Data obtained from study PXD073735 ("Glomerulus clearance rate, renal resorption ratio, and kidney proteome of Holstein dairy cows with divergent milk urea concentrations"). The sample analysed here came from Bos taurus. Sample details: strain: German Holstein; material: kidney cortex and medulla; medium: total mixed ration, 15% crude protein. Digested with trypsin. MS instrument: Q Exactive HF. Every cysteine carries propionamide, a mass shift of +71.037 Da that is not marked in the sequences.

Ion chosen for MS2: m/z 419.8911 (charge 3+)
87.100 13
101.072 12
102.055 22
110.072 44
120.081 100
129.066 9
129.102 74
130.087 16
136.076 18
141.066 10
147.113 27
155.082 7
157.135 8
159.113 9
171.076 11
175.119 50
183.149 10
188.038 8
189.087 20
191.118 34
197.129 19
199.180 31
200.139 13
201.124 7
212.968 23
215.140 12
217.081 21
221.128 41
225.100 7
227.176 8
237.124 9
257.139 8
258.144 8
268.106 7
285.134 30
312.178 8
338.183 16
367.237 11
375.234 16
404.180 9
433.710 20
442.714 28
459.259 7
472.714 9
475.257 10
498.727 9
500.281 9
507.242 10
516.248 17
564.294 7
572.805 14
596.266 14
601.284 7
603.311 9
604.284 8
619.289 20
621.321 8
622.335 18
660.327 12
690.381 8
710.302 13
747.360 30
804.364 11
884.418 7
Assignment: IIFHSGPTNSGK - 99%
PTMs: none; Monoisotopic mass: 1256.6513 Da; Bonds covered: 6 of 11; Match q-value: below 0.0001; Species: Bos taurus; Residues the ladder does not order: P7-G11
Fragment matches: H immonium at 110.072, F immonium at 120.081, y1-H2O at 129.102, y1-NH3 at 130.087, y1 at 147.113, a2 at 199.180, b2 at 227.176, y9-H2O++ at 433.710, y9++ at 442.714, y10-H2O++ at 507.242, y10++ at 516.248, y6 at 603.311, y7 at 660.327, y8 at 747.360, y9 at 884.418